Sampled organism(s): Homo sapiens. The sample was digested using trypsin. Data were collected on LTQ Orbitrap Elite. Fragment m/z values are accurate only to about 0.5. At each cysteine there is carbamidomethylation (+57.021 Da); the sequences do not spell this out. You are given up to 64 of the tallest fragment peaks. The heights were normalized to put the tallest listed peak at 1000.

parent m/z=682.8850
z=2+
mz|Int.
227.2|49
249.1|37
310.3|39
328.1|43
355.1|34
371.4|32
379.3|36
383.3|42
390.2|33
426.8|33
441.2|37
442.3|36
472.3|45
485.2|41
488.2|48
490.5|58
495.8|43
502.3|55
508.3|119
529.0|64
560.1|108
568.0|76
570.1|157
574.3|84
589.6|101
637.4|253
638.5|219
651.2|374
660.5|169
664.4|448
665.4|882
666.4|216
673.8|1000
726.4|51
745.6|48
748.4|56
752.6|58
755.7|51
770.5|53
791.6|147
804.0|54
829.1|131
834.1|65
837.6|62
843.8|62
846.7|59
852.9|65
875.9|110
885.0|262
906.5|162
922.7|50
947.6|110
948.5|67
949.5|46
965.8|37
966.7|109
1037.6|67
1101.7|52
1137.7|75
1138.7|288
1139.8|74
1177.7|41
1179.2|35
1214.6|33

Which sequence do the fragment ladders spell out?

Neutral mass 1363.755 Da (precursor m/z 682.8850, 2+).

y ladder from the C-terminus, baseline water + proton = 19.018:
y? 379.3: +360.3 = a gap, left open
y? 508.3: +129.0 = E
y? 791.6: +283.3 = a gap (could be P + W, in either order)
y? 906.5: +114.9 = D
y? 1037.6: +131.1 = M
y? 1138.7: +101.1 = T
Beyond the last y ion, up to the whole peptide (MH+): 226.1 = a gap (could be E + P, or L/I + L/I, in either order)

b-ion series, N-terminus onward, starting at 1.007 (a proton):
b2 227.2: +226.2 = a gap (could be E + P, or L/I + L/I, in either order)
b3 328.1: +100.9 = T
b5 574.3: +246.2 = a gap (could be D + M, or F + V, or M(+15.99) + V, in either order)
b? 1101.7: +527.4 = a gap, left open
b? 1214.6: +112.9 = L/I
From the last b ion up to MH+ less water: 132.2 = a gap, left open

Given the precursor mass, the b ion at 1101.7 and the y ion at 379.3 break bonds that are 115.2 apart: D

So far the sequence reads <gap 226.2>TMD<gap 283.3>EDL<gap 132.2>, with masses in place of the unread parts. L = Leu or Ile.

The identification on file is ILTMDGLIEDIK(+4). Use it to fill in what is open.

226.2 = IL (calculated 226.168)
283.3 = GLI (calculated 283.190)
132.2 = K(+4) (calculated 132.120)
Peptide mass: 1363.757 Da (calculated).

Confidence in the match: firm
Marked peaks:
b2 227.2
b3-H2O 310.3
b3 328.1
y3 379.3
b4-H2O 441.2
y4 508.3
y10++ 570.1
b5 574.3
precursor-H2O++ 673.8
b7-H2O 726.4
y7 791.6
y8 906.5
y9 1037.6
b10 1101.7
y10 1138.7
y10 M+1 1139.8
b11 1214.6